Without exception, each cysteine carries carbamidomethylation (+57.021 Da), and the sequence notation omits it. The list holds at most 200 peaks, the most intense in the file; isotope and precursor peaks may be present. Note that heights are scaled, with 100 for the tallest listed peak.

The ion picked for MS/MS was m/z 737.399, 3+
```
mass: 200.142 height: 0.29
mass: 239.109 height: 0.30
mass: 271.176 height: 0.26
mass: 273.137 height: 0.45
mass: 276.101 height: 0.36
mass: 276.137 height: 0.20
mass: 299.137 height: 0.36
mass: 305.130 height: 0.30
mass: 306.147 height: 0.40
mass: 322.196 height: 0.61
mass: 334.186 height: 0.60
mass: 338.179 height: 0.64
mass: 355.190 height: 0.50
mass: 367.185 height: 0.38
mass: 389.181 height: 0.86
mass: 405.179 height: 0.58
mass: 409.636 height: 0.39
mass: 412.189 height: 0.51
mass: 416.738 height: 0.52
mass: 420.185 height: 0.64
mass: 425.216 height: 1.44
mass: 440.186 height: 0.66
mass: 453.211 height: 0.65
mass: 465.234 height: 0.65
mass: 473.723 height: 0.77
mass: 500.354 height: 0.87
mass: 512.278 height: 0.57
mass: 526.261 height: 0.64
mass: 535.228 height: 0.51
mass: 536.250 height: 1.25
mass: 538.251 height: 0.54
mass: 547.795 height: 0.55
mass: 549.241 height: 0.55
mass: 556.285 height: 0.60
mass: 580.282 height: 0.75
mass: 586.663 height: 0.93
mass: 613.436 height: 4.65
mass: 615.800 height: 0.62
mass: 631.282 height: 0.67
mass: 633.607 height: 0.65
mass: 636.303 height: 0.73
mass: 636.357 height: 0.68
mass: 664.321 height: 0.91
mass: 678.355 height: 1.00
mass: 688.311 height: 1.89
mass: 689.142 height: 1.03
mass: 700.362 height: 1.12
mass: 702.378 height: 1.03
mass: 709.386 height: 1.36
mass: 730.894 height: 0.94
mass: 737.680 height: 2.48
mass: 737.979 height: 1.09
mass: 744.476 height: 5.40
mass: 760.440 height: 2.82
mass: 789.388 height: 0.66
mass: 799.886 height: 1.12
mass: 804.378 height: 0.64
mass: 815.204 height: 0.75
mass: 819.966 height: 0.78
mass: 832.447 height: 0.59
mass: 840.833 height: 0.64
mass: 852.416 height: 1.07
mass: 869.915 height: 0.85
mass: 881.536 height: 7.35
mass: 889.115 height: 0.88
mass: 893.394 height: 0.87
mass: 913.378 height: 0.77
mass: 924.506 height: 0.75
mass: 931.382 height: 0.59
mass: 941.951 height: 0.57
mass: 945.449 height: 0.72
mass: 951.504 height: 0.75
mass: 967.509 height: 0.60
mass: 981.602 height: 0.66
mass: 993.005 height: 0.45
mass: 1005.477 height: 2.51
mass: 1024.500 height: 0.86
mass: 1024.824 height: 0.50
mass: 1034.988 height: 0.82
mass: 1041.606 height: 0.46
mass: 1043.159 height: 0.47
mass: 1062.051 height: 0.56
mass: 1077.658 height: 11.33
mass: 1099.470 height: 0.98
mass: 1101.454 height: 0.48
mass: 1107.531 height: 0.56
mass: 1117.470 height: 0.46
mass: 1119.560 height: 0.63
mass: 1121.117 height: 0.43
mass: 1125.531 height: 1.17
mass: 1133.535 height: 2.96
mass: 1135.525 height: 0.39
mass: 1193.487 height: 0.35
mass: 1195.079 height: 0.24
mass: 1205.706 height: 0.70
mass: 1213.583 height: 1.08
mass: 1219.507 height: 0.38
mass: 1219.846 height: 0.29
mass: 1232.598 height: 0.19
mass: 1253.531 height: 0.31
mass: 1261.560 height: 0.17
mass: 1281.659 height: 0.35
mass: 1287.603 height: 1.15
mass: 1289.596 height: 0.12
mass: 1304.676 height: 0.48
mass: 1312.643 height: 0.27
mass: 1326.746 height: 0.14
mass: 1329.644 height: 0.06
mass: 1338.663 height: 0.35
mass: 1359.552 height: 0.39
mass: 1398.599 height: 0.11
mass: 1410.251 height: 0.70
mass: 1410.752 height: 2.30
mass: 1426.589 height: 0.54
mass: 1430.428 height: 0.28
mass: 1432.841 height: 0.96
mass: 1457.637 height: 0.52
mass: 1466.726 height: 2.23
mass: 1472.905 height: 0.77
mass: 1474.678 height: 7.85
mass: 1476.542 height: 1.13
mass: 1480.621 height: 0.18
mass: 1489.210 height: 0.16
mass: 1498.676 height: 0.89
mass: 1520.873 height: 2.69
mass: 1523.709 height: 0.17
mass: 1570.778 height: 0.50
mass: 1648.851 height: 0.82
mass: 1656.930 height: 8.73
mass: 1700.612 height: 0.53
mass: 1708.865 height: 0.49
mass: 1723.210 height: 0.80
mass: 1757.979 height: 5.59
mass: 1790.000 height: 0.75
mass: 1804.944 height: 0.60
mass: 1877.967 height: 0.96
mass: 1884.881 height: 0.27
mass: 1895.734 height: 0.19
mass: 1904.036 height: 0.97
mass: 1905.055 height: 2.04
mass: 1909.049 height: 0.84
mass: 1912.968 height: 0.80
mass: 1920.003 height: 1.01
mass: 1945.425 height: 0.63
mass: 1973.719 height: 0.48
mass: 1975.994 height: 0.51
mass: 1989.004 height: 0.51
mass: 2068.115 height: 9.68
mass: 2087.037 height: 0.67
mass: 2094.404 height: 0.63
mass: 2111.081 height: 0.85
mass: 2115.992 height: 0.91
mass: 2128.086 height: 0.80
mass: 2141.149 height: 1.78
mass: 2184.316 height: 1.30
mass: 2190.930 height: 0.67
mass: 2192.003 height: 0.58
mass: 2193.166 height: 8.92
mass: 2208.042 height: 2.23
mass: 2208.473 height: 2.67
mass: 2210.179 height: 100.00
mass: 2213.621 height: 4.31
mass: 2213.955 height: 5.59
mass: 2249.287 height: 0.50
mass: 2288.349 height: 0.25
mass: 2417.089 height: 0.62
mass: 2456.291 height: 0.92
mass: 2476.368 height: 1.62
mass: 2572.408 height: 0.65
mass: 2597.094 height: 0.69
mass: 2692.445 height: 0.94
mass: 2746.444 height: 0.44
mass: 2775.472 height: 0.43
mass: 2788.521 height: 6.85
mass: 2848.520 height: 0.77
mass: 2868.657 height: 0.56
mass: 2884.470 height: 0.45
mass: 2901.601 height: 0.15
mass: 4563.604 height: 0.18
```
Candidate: AAYFTHSNLQPVHMILVLR
Estimated probability: 0.99
Calculated mass: 2209.1830 Da
Matched intensity: 56%
Bonds covered: 13 of 18
Protein: Coatomer subunit alpha (Copa, Q8CIE6)
Precursor neutral mass: 2209.175 Da
Stretches of unproven order: N8-L9, L16-R19
Ions assigned: 271.176 y2-17; 306.147 b3; 334.186 internal-PVH; 412.189 internal-YFT; 425.216 a4; 440.186 internal-THSN; 453.211 b4; 500.354 y4; 536.250 b5-18; 549.241 internal-YFTH; 613.436 y5; 615.800 b11^2+; 744.476 y6; 760.440 y13^2+; 819.966 y14-18^2+; 881.536 y7; 1005.477 b9; 1077.658 y9; 1133.535 b10; 1205.706 y10; 1329.644 b12; 1432.841 y12; 1466.726 b13; 1656.930 y14; 1757.979 y15; 1905.055 y16; 2068.115 y17; 2210.179 prec

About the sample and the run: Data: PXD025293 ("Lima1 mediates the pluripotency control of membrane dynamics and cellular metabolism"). organism=Mus musculus. Sample details: treatment: proximity-dependent biotinylation of Lima1 interactors; extract: anti-biotin antibody enrichment of biotinylated peptides. Enzyme: trypsin. MS used: timsTOF Pro. Processing: isotope clusters collapsed and converted to charge 1; other peaks left as measured.